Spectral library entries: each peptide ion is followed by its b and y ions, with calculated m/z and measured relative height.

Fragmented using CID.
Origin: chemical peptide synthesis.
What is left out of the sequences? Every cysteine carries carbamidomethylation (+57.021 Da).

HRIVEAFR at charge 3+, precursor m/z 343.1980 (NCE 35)
147.587;0.124 b2++
175.119;0.299 y1
197.116;0.041 y3++
204.129;0.412 b3++
253.664;0.557 b4++
261.637;0.082 y4++
294.167;0.289 b2
311.171;0.144 y5++
318.185;1.000 b5++
322.187;0.505 y2
353.703;0.247 b6++
367.713;0.021 y6++
393.224;0.928 y3
407.251;0.165 b3
427.238;0.093 b7++
445.764;0.866 y7++
506.320;0.206 b4
522.267;0.732 y4
621.336;0.082 y5
635.362;0.052 b5
706.399;0.062 b6
734.420;0.041 y6

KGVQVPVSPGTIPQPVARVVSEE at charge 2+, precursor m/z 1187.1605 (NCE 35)
413.251;0.020 b4
512.319;0.170 b5
609.372;0.010 b6
708.440;0.070 b7
718.373;0.020 y6
789.410;0.050 y7
795.472;0.110 b8
833.444;0.020 y16++
892.525;0.020 b9
906.528;0.030 b18++
931.505;0.100 y18++
956.062;0.030 b19++
981.039;0.030 y19++
985.531;0.120 y9
1005.597;0.090 b20++
1045.068;0.020 y20++
1049.113;0.030 b21++
1050.594;0.030 b11
1094.602;0.010 y21++
1113.590;0.250 y10
1123.113;0.120 y22++
1163.678;0.170 b12
1210.643;0.490 y11
1323.727;0.070 y12
1388.790;0.060 b14
1424.774;0.020 y13
1481.796;0.050 y14
1578.849;0.430 y15
1584.911;0.030 b16
1655.948;0.010 b17
1665.881;0.200 y16
1764.949;0.020 y17
1862.002;1.000 y18
1961.070;0.070 y19

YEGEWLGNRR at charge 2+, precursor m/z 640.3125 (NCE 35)
293.113;0.080 b2
308.188;0.020 y5++
350.135;0.050 b3
401.228;0.380 y6++
465.749;0.030 y7++
479.177;0.040 b4
494.260;1.000 y8++
502.284;0.060 y4
558.781;0.030 y9++
615.369;0.050 y5
665.257;0.020 b5
778.341;0.030 b6
801.448;0.010 y6
987.512;0.150 y8
1105.506;0.070 b9
1116.554;0.030 y9

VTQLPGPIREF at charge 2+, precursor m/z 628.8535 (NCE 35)
329.182;0.150 b3
408.224;0.050 y7++
442.266;0.290 b4
451.230;0.080 y3
464.766;0.010 y8++
528.795;0.060 y9++
539.319;0.020 b5
546.314;0.070 b10++
579.319;0.050 y10++
596.340;0.020 b6
661.367;0.030 y5
718.388;0.040 y6
806.477;0.050 b8
815.441;1.000 y7
928.525;0.070 y8
962.578;0.020 b9
1056.584;0.020 y9

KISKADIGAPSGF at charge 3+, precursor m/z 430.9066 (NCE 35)
166.086;0.100 y1
223.108;0.080 y2
407.193;0.060 y4
442.764;0.190 b9++
491.290;0.030 b10++
535.251;0.250 y6
563.317;1.000 b12++

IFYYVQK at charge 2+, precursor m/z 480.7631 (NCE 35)
147.113;0.020 y1
261.160;0.300 b2
350.687;0.010 y5++
374.240;0.020 y3
424.223;0.050 b3
537.303;0.070 y4
587.286;0.020 b4
686.355;0.010 b5
700.366;1.000 y5
814.413;0.050 b6
847.435;0.100 y6

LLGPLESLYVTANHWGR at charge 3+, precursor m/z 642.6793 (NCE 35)
227.175;0.040 b2
552.273;0.020 y9++
608.815;0.080 y10++
652.331;0.040 y11++
716.852;0.030 y12++
821.920;0.110 y14++
823.492;0.020 b8
841.406;0.020 y7
850.431;1.000 y15++
906.973;0.050 y16++

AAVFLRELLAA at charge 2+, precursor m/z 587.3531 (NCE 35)
242.150;0.010 b3
274.176;0.090 y3
387.260;0.020 y4
389.218;0.010 b4
450.769;0.070 b8++
466.782;0.020 y8++
502.302;0.030 b5
507.311;0.850 b9++
516.303;0.110 y5
542.829;1.000 b10++
551.835;0.090 y10++
658.404;0.030 b6
672.404;0.040 y6
785.488;0.040 y7
787.446;0.020 b7
900.530;0.350 b8
932.556;0.040 y8
1013.614;0.500 b9

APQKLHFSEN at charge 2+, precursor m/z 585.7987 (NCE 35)
169.097;0.014 b2
262.103;0.055 y2
269.671;0.014 b5++
297.156;0.096 b3
317.135;0.014 y5++
338.200;0.027 b6++
349.135;0.096 y3
373.677;0.055 y6++
411.735;0.164 b7++
425.251;0.082 b4
455.251;0.055 b8++
496.204;0.260 y4
501.754;0.178 y8++
519.772;1.000 b9++
538.335;0.247 b5
550.280;0.835 y9++
633.263;0.247 y5
675.394;0.425 b6
746.347;0.123 y6
822.462;0.329 b7
874.442;0.123 y7
909.494;0.123 b8
1002.500;0.055 y8
1038.537;0.027 b9

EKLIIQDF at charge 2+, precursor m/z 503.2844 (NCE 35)
166.086;0.350 y1
242.660;0.150 b4++
258.145;0.062 b2
281.113;0.600 y2
363.231;0.025 b6++
371.229;0.075 b3
409.172;0.913 y3
420.745;0.150 b7++
438.763;0.050 y7++
484.313;0.850 b4
522.256;1.000 y4
597.397;0.238 b5
635.340;0.125 y5
725.456;0.238 b6
748.424;0.300 y6
840.483;0.300 b7

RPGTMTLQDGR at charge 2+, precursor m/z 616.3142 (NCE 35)
232.140;0.480 y2
254.161;0.040 b2
500.748;0.010 b9++
529.258;0.020 b10++
538.264;0.020 y10++
543.271;0.080 b5
588.310;0.020 y5
644.318;0.020 b6
757.403;0.050 b7
820.398;0.010 y7
885.461;0.060 b8
978.467;0.070 y9
1000.488;1.000 b9
1057.510;0.050 b10
1075.520;0.160 y10

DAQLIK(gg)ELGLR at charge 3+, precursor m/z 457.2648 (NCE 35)
173.116;0.050 y3++
175.119;0.080 y1
187.071;0.090 b2
229.658;0.050 y4++
288.203;0.080 y2
294.179;0.020 y5++
315.130;0.120 b3
345.224;1.000 y3
392.222;0.160 b6++
415.248;0.790 y6++
428.214;0.300 b4
458.309;0.010 y4
471.790;0.360 y7++
513.285;0.350 b8++
528.332;0.580 y8++
541.298;0.400 b5
587.351;0.270 y5
592.362;0.650 y9++
598.338;0.060 b10++
627.880;0.040 y10++
783.436;0.050 b6
912.479;0.120 b7

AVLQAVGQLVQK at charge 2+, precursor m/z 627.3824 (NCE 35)
275.171;0.120 y2
284.197;0.050 b3
374.240;0.240 y3
412.255;0.090 b4
483.293;0.230 b5
485.788;0.100 y9++
487.324;0.240 y4
542.330;0.570 y10++
582.361;0.660 b6
591.864;0.010 y11++
615.382;0.170 y5
639.382;0.050 b7
672.404;1.000 y6
767.441;0.170 b8
771.472;0.470 y7
842.509;0.380 y8
880.525;0.300 b9
970.568;0.130 y9
979.594;0.340 b10
1083.652;0.040 y10
1107.652;0.260 b11

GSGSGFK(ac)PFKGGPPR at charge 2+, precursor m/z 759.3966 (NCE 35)
369.224;0.030 y3
426.246;0.030 y4
428.245;0.010 y8++
483.267;0.210 y5
493.204;0.010 b6
513.298;0.060 y9++
586.832;0.040 y10++
611.362;0.070 y6
615.343;0.100 y11++
658.859;0.080 y12++
663.310;0.040 b7
687.370;0.120 y13++
730.886;0.060 y14++
855.484;1.000 y8
907.431;0.010 b9
1025.589;0.170 y9
1035.526;0.020 b10
1092.547;0.030 b11
1149.569;0.040 b12
1172.657;0.030 y10
1229.679;0.040 y11